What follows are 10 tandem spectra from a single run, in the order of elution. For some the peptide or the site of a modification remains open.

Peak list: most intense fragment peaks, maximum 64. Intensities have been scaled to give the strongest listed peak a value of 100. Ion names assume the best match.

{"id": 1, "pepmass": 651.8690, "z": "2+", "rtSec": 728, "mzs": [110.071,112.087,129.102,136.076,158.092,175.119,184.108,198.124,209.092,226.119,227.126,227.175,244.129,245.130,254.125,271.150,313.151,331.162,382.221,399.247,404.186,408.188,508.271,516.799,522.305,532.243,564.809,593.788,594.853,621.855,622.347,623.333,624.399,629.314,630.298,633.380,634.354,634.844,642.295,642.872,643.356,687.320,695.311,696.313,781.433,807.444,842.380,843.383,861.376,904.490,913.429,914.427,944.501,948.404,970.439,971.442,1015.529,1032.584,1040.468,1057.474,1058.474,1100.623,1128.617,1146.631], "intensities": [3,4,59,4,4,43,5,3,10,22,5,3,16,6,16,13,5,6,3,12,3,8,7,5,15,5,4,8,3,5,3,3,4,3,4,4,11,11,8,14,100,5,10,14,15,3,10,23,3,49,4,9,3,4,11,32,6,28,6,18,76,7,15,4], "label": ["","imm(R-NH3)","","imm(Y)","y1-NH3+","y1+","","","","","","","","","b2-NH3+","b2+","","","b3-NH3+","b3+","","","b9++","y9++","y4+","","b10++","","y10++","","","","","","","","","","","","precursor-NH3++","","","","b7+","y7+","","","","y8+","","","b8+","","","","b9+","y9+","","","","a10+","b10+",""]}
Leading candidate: NRKPGVEYALR
Match probability: 99%
Probable co-eluting peptide: DKSGAFYQNDR/2 at m/z 650.80, with b2+ (244.129), b3+ (331.162), y5+ (695.311), y6+ (842.380), y8+ (970.439), y9+ (1057.474)

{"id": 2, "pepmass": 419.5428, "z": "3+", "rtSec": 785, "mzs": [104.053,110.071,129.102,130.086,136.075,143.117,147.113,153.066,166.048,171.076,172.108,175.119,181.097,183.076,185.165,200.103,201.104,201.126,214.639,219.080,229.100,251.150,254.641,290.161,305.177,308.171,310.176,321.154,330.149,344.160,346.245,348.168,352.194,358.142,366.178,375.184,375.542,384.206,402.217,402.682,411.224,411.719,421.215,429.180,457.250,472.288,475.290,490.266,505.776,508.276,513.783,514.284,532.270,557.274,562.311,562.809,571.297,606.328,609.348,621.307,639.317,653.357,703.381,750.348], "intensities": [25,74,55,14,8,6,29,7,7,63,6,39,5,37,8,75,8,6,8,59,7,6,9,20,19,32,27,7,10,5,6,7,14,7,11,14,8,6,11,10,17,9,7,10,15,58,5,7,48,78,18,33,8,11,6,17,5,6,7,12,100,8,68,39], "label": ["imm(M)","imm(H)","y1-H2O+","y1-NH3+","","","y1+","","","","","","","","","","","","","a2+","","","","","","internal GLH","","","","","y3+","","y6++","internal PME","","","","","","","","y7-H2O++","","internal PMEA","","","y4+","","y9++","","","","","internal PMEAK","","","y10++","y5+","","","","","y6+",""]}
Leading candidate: DMGLHPMEAKK
Match probability: 99%

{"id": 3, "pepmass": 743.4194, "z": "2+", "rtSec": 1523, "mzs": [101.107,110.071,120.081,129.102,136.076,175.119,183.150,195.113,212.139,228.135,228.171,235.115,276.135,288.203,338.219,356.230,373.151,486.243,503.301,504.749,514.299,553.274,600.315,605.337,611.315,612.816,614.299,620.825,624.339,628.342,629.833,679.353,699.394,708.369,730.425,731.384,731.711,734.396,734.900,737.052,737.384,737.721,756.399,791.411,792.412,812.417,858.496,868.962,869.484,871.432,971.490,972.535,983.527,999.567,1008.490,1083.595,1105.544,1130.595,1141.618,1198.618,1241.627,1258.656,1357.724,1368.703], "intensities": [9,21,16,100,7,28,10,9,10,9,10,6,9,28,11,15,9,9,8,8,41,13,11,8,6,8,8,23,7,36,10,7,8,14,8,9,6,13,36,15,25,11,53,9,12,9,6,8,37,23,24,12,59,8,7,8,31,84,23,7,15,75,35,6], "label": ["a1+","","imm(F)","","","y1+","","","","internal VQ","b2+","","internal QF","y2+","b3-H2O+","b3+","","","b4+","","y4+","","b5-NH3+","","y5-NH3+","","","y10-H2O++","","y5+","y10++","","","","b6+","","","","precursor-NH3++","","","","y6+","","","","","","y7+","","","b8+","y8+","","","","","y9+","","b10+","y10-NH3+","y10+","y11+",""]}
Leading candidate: KVQFNLQNPELR
Match probability: 90%

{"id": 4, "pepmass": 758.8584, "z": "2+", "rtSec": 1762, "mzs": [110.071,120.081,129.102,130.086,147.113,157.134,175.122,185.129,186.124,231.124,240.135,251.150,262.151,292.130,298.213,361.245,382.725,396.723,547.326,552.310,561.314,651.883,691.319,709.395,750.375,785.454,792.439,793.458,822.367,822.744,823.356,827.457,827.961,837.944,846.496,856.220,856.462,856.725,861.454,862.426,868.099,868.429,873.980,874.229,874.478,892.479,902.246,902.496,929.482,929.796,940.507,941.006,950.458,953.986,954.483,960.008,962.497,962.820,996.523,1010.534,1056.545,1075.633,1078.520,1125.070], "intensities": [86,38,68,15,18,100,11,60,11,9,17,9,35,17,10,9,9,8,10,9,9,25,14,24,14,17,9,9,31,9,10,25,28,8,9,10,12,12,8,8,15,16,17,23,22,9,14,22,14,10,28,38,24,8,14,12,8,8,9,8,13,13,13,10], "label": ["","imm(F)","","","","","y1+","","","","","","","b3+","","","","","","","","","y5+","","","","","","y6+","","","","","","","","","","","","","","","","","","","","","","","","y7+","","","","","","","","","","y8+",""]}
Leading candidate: SGFFQKMMEQQR
Match probability: 90%

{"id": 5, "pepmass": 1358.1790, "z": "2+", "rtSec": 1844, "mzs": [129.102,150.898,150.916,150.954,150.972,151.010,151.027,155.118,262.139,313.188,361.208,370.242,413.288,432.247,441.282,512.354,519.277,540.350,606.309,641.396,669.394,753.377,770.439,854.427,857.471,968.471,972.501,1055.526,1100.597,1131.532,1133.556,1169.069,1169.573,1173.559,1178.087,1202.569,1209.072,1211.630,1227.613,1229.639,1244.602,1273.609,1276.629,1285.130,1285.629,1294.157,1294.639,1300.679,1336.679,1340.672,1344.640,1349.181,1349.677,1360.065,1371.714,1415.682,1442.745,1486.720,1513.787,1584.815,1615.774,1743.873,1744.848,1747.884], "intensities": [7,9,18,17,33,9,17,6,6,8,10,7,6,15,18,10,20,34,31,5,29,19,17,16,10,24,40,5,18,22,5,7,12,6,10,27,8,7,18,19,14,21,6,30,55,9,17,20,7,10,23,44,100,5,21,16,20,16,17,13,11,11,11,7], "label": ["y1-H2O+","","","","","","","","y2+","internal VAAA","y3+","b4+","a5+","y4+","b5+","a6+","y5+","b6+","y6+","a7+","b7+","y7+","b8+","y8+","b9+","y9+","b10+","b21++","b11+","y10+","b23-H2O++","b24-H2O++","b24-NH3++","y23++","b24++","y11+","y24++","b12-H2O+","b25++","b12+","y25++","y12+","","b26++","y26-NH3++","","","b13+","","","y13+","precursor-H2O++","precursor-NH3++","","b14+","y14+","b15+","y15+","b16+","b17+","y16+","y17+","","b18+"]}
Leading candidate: KVAAAVETSDKEAAAAAYNTFSSAVDK
Match probability: 99%

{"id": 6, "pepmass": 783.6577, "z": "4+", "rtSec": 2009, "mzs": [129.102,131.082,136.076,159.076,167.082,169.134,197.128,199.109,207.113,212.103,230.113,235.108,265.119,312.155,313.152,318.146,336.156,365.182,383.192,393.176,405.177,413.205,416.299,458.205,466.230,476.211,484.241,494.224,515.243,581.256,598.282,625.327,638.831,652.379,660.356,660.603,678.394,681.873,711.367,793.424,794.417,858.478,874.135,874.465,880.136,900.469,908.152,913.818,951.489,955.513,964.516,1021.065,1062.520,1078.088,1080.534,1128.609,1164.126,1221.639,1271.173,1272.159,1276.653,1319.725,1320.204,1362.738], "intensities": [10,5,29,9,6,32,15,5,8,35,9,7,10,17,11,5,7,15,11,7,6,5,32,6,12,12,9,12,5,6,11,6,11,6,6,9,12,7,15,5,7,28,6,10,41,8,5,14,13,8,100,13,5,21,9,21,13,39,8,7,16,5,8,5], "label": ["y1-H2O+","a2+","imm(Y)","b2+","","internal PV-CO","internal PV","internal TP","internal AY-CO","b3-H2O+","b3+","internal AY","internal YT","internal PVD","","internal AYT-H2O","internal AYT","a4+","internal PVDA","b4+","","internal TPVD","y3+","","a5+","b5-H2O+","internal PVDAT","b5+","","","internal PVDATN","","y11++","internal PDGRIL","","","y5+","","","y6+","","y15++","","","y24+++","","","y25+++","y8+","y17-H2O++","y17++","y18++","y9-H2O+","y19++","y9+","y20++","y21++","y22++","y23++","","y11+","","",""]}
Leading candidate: ASAYTPVDATNIPDGRILPVEGTDFDLRK
Match probability: 99%

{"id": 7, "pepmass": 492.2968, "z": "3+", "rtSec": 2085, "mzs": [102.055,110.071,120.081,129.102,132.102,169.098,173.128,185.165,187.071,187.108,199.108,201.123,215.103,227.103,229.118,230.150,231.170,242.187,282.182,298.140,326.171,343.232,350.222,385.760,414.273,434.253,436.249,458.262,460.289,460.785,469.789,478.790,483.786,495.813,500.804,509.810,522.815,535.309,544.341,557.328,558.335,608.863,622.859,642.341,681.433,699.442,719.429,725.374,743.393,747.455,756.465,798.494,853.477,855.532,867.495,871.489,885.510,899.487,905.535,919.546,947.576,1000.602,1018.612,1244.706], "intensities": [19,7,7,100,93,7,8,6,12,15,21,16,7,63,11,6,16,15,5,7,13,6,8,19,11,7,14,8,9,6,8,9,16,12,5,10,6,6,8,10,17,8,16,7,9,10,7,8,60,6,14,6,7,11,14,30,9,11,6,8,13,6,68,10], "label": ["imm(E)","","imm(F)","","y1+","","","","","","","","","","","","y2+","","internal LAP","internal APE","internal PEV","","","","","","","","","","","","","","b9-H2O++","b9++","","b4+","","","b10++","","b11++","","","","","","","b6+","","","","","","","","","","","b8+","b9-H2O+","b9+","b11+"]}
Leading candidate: KFMKIVSLAPEVL
Match probability: 99%

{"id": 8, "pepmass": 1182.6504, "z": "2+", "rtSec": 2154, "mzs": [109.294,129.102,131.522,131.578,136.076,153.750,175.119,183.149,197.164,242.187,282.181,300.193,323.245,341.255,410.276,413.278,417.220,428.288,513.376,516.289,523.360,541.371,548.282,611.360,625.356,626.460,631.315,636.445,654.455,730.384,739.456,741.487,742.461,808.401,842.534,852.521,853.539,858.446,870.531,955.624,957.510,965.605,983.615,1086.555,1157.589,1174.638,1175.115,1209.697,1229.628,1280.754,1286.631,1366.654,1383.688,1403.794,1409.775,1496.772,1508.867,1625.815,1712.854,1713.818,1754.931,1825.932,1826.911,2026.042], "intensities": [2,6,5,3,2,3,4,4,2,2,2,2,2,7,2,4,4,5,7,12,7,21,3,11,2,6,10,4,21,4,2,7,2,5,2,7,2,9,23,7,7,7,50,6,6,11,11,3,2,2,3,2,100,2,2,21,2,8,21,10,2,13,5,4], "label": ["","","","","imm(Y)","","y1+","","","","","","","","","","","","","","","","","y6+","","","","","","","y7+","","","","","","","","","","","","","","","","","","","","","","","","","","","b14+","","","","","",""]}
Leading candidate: VNLMYDILHEGNIIKPPKGGR
Match probability: 60%

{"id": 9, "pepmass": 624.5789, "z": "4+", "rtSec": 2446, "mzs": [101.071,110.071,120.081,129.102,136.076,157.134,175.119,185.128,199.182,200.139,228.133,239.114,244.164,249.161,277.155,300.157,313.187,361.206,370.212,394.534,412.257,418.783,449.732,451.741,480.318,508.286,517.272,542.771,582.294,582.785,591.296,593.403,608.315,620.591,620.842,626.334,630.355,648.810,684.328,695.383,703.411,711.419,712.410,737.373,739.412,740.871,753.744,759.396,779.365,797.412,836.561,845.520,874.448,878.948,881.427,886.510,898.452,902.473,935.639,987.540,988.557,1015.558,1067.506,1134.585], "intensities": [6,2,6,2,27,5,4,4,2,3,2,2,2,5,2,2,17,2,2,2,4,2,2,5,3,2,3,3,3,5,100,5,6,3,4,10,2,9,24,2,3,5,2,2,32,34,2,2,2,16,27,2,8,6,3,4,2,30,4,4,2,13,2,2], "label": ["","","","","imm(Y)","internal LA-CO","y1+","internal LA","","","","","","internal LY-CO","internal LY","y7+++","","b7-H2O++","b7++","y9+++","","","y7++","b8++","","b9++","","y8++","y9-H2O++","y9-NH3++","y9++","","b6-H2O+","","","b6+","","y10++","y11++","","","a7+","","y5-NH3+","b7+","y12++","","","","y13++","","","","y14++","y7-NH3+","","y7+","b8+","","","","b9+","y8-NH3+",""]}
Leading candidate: DGRPVTLYILADPWGSPYRYR
Match probability: 99%

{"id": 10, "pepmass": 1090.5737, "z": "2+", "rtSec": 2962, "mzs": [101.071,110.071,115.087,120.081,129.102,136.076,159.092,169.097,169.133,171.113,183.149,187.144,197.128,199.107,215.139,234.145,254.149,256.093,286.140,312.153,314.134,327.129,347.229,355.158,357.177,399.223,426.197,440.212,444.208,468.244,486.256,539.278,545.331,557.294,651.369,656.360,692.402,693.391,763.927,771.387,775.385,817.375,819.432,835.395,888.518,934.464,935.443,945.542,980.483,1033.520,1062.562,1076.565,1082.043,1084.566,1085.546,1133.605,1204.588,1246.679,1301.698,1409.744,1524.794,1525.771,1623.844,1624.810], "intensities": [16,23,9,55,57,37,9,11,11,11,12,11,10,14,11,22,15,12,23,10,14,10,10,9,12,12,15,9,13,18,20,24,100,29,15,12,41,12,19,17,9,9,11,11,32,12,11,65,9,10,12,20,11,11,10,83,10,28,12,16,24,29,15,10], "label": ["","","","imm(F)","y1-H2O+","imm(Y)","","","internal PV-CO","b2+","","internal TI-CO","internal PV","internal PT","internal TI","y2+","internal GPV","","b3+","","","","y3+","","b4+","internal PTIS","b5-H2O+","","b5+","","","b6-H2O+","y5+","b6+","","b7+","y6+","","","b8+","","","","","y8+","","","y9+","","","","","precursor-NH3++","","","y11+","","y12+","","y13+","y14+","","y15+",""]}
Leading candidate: AVDASLVDYLGMGPVFPTISK
Match probability: 99%

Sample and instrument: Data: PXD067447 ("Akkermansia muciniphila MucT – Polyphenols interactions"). Sample origin: Akkermansia muciniphila ATCC BAA-835. The sample: strain: MucT (ATCC BAA-835); material: cells; medium: basal medium; treatment: vehicle control; time: 21 h. Protein cleavage by trypsin. Acquired on Orbitrap Exploris 480 with HCD.